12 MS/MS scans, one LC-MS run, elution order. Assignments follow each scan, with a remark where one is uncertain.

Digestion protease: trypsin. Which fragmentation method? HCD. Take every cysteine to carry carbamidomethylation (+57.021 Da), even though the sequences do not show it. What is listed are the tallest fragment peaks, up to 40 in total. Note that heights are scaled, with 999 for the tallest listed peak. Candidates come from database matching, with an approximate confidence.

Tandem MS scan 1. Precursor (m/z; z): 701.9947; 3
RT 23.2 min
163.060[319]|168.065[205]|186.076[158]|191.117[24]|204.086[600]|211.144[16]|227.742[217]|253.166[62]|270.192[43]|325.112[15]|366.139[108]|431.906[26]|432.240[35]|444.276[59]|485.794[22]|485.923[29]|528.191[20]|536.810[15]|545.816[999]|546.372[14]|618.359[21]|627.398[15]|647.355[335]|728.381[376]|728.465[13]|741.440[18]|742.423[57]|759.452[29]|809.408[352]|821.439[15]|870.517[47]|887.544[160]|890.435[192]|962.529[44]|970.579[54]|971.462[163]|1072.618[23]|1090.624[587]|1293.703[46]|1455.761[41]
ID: LRPLFN[Glycan:HexNAc2Hex5]K (confidence 0.90)
Calculated monoisotopic mass: 2102.9617 Da; Neutral mass: 2102.962 Da
Annotated peaks:
163.060[319] unassigned|168.065[205] HexNAc-2H2O|186.076[158] HexNAc-H2O|191.117[24] unassigned|204.086[600] HexNAc|211.144[16] internal-PL|227.742[217] unassigned|253.166[62] b2-NH3+|270.192[43] b2+|325.112[15] unassigned|366.139[108] HexHexNAc|431.906[26] Y2+++|432.240[35] Y2+++ iso1|444.276[59] Y0++|485.794[22] unassigned|485.923[29] Y3+++|528.191[20] Hex2HexNAc|536.810[15] unassigned|545.816[999] Y1++|546.372[14] unassigned|618.359[21] y5+|627.398[15] b5+|647.355[335] Y2++|728.381[376] Y3++|728.465[13] unassigned|741.440[18] b6+|742.423[57] unassigned|759.452[29] unassigned|809.408[352] Y4++|821.439[15] unassigned|870.517[47] unassigned|887.544[160] Y0+|890.435[192] Y5++|962.529[44] unassigned|970.579[54] unassigned|971.462[163] unassigned|1072.618[23] unassigned|1090.624[587] Y1+|1293.703[46] Y2+|1455.761[41] Y3+

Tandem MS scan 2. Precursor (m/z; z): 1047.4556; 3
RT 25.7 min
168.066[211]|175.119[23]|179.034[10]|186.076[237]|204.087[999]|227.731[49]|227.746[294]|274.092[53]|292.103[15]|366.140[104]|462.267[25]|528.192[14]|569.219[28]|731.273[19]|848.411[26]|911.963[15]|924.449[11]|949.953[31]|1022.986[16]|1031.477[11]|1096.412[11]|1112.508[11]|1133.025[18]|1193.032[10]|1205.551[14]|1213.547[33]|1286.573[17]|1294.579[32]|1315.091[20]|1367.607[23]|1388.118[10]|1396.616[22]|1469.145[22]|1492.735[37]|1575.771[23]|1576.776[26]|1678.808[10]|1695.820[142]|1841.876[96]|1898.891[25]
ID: VLTNNPYNDSSLR carrying about 1648 Da of N-glycan of unsettled composition (confidence 0.90)
Neutral mass: 3139.345 Da
Annotated peaks:
168.066[211] HexNAc-2H2O|175.119[23] y1+|179.034[10] unassigned|186.076[237] HexNAc-H2O|204.087[999] HexNAc|227.731[49] unassigned|227.746[294] unassigned|274.092[53] unassigned|292.103[15] unassigned|366.140[104] HexHexNAc|462.267[25] y4+|528.192[14] Hex2HexNAc|569.219[28] unassigned|731.273[19] unassigned|848.411[26] Y1++|911.963[15] unassigned|924.449[11] unassigned|949.953[31] Y2++|1022.986[16] Y2+Fuc++|1031.477[11] b9+|1096.412[11] unassigned|1112.508[11] unassigned|1133.025[18] unassigned|1193.032[10] Y5++|1205.551[14] b11+|1213.547[33] unassigned|1286.573[17] unassigned|1294.579[32] unassigned|1315.091[20] unassigned|1367.607[23] unassigned|1388.118[10] unassigned|1396.616[22] unassigned|1469.145[22] unassigned|1492.735[37] Y0+|1575.771[23] unassigned|1576.776[26] unassigned|1678.808[10] unassigned|1695.820[142] Y1+|1841.876[96] Y1+Fuc+|1898.891[25] Y2+

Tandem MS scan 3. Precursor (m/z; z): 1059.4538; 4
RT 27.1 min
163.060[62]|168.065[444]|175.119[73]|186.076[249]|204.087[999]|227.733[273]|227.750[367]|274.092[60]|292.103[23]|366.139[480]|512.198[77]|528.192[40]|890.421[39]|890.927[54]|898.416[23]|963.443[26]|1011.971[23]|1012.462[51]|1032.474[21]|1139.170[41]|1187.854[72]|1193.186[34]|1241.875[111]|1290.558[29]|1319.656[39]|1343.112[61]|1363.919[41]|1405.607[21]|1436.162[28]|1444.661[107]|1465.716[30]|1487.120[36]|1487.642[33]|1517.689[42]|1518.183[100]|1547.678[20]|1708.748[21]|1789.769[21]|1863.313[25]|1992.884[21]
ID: unidentified
Neutral mass: 4233.786 Da

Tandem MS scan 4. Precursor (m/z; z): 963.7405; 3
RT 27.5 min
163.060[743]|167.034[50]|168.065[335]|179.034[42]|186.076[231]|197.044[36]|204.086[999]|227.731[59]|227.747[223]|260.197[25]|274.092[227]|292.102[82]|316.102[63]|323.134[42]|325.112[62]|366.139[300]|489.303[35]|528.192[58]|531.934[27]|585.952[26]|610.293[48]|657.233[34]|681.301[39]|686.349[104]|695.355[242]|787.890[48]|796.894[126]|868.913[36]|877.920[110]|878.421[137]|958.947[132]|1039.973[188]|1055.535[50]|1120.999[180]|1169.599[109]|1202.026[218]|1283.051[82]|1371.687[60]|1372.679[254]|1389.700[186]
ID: none found
Neutral mass: 2888.200 Da

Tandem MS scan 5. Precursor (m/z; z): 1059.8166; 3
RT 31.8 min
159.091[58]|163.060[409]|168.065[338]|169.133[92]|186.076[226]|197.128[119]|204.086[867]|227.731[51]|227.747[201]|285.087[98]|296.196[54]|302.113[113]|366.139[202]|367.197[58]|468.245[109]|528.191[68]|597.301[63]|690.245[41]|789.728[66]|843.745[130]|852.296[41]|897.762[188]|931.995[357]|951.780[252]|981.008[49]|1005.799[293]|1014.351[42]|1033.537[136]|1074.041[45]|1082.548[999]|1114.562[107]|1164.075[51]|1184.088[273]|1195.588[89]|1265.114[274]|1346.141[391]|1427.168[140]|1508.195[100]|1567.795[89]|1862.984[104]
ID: WDPVVPLRNESTVTGYK with an N-glycan of about 1216 Da, composition not settled (confidence 0.90)
Neutral mass: 3176.428 Da
Annotated peaks:
159.091[58] imm W|163.060[409] unassigned|168.065[338] HexNAc-2H2O|169.133[92] internal-PV-CO|186.076[226] HexNAc-H2O|197.128[119] internal-PV|204.086[867] HexNAc|227.731[51] unassigned|227.747[201] unassigned|285.087[98] unassigned|296.196[54] internal-PVV|302.113[113] b2+|366.139[202] HexHexNAc|367.197[58] y3+|468.245[109] y4+|528.191[68] Hex2HexNAc|597.301[63] b5+|690.245[41] unassigned|789.728[66] Y2+++|843.745[130] Y3+++|852.296[41] unassigned|897.762[188] Y4+++|931.995[357] unassigned|951.780[252] Y5+++|981.008[49] Y0++|1005.799[293] unassigned|1014.351[42] unassigned|1033.537[136] unassigned|1074.041[45] unassigned|1082.548[999] Y1++|1114.562[107] unassigned|1164.075[51] unassigned|1184.088[273] Y2++|1195.588[89] unassigned|1265.114[274] Y3++|1346.141[391] Y4++|1427.168[140] Y5++|1508.195[100] unassigned|1567.795[89] unassigned|1862.984[104] unassigned

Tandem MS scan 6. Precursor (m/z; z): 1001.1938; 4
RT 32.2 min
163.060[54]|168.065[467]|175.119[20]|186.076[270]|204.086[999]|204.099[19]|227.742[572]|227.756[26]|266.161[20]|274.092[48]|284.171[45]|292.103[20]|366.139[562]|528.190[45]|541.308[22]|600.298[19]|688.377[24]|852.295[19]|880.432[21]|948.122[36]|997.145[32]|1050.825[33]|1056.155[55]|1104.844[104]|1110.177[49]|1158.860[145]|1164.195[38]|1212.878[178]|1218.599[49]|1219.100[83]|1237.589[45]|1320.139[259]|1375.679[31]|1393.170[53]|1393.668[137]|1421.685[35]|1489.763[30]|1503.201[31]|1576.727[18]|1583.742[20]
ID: no reliable match
Neutral mass: 4000.746 Da

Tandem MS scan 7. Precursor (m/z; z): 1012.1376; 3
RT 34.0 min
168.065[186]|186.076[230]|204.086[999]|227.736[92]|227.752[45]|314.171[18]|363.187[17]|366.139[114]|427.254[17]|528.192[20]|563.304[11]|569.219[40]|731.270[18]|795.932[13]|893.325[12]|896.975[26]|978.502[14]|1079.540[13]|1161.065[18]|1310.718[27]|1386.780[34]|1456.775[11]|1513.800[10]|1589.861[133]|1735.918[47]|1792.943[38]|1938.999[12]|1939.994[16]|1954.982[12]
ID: VDVIVAN[Glycan:HexNAc5Hex3Fuc1]LTVTDK (confidence 0.90)
Calculated monoisotopic mass: 3033.3898 Da; Neutral mass: 3033.391 Da
Annotated peaks:
168.065[186] HexNAc-2H2O|186.076[230] HexNAc-H2O|204.086[999] HexNAc|227.736[92] unassigned|227.752[45] unassigned|314.171[18] b3+|363.187[17] y3+|366.139[114] HexHexNAc|427.254[17] b4+|528.192[20] Hex2HexNAc|563.304[11] y5+|569.219[40] unassigned|731.270[18] unassigned|795.932[13] unassigned|893.325[12] unassigned|896.975[26] Y2++|978.502[14] unassigned|1079.540[13] unassigned|1161.065[18] unassigned|1310.718[27] unassigned|1386.780[34] Y0+|1456.775[11] unassigned|1513.800[10] unassigned|1589.861[133] Y1+|1735.918[47] Y1+Fuc+|1792.943[38] Y2+|1938.999[12] Y2+Fuc+|1939.994[16] Y2+Fuc+ iso1|1954.982[12] Y3+

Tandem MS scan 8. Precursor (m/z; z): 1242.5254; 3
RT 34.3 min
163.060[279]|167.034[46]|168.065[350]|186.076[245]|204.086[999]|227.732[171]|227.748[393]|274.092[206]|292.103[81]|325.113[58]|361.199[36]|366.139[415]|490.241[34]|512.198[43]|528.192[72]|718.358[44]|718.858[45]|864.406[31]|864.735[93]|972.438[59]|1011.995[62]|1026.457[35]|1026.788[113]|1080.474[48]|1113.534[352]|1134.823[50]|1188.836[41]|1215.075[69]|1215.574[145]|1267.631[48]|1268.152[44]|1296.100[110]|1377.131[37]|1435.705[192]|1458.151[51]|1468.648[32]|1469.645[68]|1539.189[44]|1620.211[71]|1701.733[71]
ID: none found
Neutral mass: 3724.554 Da

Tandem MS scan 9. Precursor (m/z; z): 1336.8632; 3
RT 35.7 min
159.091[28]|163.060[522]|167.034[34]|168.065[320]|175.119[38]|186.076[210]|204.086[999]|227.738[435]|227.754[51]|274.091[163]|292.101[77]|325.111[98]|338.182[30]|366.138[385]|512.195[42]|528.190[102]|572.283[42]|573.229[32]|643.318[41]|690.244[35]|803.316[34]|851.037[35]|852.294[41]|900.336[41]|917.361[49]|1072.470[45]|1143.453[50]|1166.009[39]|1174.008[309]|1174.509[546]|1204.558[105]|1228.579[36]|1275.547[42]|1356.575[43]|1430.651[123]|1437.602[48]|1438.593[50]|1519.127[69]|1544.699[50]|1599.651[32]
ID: AAEDWTENPEPFNASFYR, glycosylated (about 1865 Da of glycan, composition uncertain) (confidence 0.90)
Neutral mass: 4007.568 Da
Annotated peaks:
159.091[28] imm W|163.060[522] unassigned|167.034[34] unassigned|168.065[320] HexNAc-2H2O|175.119[38] y1+|186.076[210] HexNAc-H2O|204.086[999] HexNAc|227.738[435] unassigned|227.754[51] unassigned|274.091[163] unassigned|292.101[77] unassigned|325.111[98] unassigned|338.182[30] y2+|366.138[385] HexHexNAc|512.195[42] unassigned|528.190[102] Hex2HexNAc|572.283[42] y4+|573.229[32] b5+|643.318[41] y5+|690.244[35] unassigned|803.316[34] b7+|851.037[35] unassigned|852.294[41] unassigned|900.336[41] b8-NH3+|917.361[49] b8+|1072.470[45] Y0++|1143.453[50] b10+|1166.009[39] unassigned|1174.008[309] Y1++|1174.509[546] Y1++ iso1|1204.558[105] unassigned|1228.579[36] unassigned|1275.547[42] Y2++|1356.575[43] Y3++|1430.651[123] unassigned|1437.602[48] Y4++|1438.593[50] unassigned|1519.127[69] unassigned|1544.699[50] unassigned|1599.651[32] unassigned

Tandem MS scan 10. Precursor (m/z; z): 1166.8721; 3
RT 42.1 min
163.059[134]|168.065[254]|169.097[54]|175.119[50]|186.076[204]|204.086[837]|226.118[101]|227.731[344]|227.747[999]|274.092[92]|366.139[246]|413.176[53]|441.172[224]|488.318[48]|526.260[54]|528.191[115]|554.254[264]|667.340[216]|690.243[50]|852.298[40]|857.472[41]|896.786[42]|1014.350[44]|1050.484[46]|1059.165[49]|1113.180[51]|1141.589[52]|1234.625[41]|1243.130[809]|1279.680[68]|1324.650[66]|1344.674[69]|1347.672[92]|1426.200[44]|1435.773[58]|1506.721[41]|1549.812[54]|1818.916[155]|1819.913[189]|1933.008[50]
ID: DSTHIIPGDNPFNSSLVSLIR plus an N-glycan near 1216 Da; its composition is open (confidence 0.90)
Neutral mass: 3497.594 Da
Annotated peaks:
163.059[134] unassigned|168.065[254] HexNAc-2H2O|169.097[54] unassigned|175.119[50] y1+|186.076[204] HexNAc-H2O|204.086[837] HexNAc|226.118[101] unassigned|227.731[344] unassigned|227.747[999] unassigned|274.092[92] unassigned|366.139[246] HexHexNAc|413.176[53] a4+|441.172[224] b4+|488.318[48] y4+|526.260[54] a5+|528.191[115] Hex2HexNAc|554.254[264] b5+|667.340[216] b6+|690.243[50] unassigned|852.298[40] unassigned|857.472[41] unassigned|896.786[42] Y2+++|1014.350[44] unassigned|1050.484[46] b10+|1059.165[49] unassigned|1113.180[51] unassigned|1141.589[52] Y0++|1234.625[41] unassigned|1243.130[809] Y1++|1279.680[68] unassigned|1324.650[66] unassigned|1344.674[69] Y2++|1347.672[92] unassigned|1426.200[44] unassigned|1435.773[58] unassigned|1506.721[41] Y4++|1549.812[54] unassigned|1818.916[155] unassigned|1819.913[189] unassigned|1933.008[50] unassigned

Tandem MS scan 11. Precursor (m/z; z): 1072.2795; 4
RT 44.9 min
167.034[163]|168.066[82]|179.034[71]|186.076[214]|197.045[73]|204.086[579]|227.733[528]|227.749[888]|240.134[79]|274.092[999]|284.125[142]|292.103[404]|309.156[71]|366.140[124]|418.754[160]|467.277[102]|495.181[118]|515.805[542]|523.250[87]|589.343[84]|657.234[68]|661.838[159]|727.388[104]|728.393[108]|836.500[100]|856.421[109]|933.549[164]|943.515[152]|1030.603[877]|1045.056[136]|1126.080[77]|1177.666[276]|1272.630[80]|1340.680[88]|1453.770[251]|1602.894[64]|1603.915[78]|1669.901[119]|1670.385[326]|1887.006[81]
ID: none found
Neutral mass: 4285.089 Da

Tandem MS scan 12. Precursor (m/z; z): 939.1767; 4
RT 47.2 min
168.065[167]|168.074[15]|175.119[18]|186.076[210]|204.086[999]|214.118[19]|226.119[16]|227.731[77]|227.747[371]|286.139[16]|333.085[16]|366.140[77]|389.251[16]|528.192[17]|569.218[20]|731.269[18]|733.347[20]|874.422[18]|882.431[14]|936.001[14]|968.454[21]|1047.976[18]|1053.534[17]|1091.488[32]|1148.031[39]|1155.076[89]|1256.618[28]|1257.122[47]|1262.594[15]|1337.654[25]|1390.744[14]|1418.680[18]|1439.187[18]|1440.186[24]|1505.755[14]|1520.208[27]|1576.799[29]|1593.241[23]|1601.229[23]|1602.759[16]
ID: VGEYNAVADTLEIINDTIR with an N-glycan of about 1648 Da, composition not settled (confidence 0.90)
Neutral mass: 3752.678 Da
Annotated peaks:
168.065[167] HexNAc-2H2O|168.074[15] unassigned|175.119[18] y1+|186.076[210] HexNAc-H2O|204.086[999] HexNAc|214.118[19] unassigned|226.119[16] unassigned|227.731[77] unassigned|227.747[371] unassigned|286.139[16] b3+|333.085[16] unassigned|366.140[77] HexHexNAc|389.251[16] y3+|528.192[17] Hex2HexNAc|569.218[20] unassigned|731.269[18] unassigned|733.347[20] b7+|874.422[18] unassigned|882.431[14] unassigned|936.001[14] unassigned|968.454[21] unassigned|1047.976[18] unassigned|1053.534[17] Y0++|1091.488[32] unassigned|1148.031[39] unassigned|1155.076[89] Y1++|1256.618[28] Y2++|1257.122[47] Y2++ iso1|1262.594[15] b12+|1337.654[25] Y3++|1390.744[14] unassigned|1418.680[18] Y4++|1439.187[18] unassigned|1440.186[24] unassigned|1505.755[14] unassigned|1520.208[27] unassigned|1576.799[29] unassigned|1593.241[23] unassigned|1601.229[23] unassigned|1602.759[16] unassigned